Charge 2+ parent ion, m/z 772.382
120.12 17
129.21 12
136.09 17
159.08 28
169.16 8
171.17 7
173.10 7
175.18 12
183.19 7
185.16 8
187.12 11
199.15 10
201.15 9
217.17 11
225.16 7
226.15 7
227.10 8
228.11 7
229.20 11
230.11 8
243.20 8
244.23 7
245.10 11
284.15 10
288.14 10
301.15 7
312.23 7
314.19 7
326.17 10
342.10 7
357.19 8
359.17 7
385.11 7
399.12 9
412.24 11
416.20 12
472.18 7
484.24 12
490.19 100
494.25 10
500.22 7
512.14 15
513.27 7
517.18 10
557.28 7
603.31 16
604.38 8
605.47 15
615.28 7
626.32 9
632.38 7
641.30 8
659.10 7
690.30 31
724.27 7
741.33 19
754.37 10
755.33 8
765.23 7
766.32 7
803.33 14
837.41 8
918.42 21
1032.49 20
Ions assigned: 175.18 -> y1, 490.19 -> y4, 603.31 -> y5, 690.30 -> y6, 803.33 -> y7, 918.42 -> y8, 1032.49 -> y9, 517.18 -> y9++, 225.16 -> b2, 326.17 -> b3, 512.14 -> b4, 626.32 -> b5, 741.33 -> b6, 288.14 -> y2-H2O, 472.18 -> y4-H2O, 494.25 -> b4-H2O, 724.27 -> b6-NH3, 837.41 -> b7-NH3, 484.24 -> a4, 159.08 -> imm(W), 604.38 -> y5 iso1
Candidate: [Gln->pyro-Glu]-QLTWNDLSIPSMR
Certainty: 99%
Elemental formula: C68H106N18O21S | Theoretical neutral mass: 1542.7501 Da | Backbone bonds with an ion: 9 of 12 | Protein match: Putative virion structural protein 25 (SPN3US_0258, G5DF01) | Location: 280-292 | Taxon: Salmonella phage | Residues whose order the peaks leave open: Q1-L2, P10-M12

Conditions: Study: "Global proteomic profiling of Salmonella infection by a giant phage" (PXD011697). Taxon: Salmonella phage SPN3US. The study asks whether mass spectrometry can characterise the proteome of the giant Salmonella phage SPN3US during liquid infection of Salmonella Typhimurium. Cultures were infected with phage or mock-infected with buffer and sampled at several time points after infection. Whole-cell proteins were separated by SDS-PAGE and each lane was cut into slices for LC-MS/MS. Sample conditions: material: cells; medium: M9CA medium with glucose. Proteins were digested with trypsin. Measurements were performed with Orbitrap Fusion Lumos as the instrument. Low-resolution MS/MS; allow 0.5 m/z on fragment masses.